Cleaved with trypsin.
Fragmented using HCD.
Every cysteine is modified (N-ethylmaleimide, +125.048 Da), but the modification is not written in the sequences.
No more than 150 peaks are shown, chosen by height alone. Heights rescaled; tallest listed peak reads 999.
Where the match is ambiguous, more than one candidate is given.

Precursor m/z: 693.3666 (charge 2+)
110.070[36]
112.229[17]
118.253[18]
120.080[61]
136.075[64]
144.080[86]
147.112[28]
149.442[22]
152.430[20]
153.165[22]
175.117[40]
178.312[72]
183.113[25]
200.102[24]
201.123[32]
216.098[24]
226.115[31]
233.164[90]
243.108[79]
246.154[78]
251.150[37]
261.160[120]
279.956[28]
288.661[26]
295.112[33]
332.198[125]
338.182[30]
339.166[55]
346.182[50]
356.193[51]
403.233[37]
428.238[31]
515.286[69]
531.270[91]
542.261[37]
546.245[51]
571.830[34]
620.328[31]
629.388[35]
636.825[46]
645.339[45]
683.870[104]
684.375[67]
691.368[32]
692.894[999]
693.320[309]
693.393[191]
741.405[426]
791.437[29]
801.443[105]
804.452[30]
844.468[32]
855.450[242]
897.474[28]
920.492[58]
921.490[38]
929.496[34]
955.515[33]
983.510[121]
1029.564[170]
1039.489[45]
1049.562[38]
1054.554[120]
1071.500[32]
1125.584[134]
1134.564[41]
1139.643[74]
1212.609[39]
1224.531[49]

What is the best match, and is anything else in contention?
IFAAQNPLGQGGGR, probability 99%

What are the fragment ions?
imm F 120.08, y1 175.12, internal AQ 200.10, a2 233.16, b2 261.16, b3 332.20, y4 346.18, b4 403.23, y6 531.27, y13^2+ 636.83, b6 645.34, y8 741.41, y9 855.45, y10 983.51, y11 1054.55, y12 1125.58
Another precursor seems to contribute: QNLPQLAGSSIEK, charge 2, m/z 692.87; its peaks: y1 147.11, b2 243.11, b3 356.19, y6 620.33, y7 691.37, y8 804.45, y10 1029.56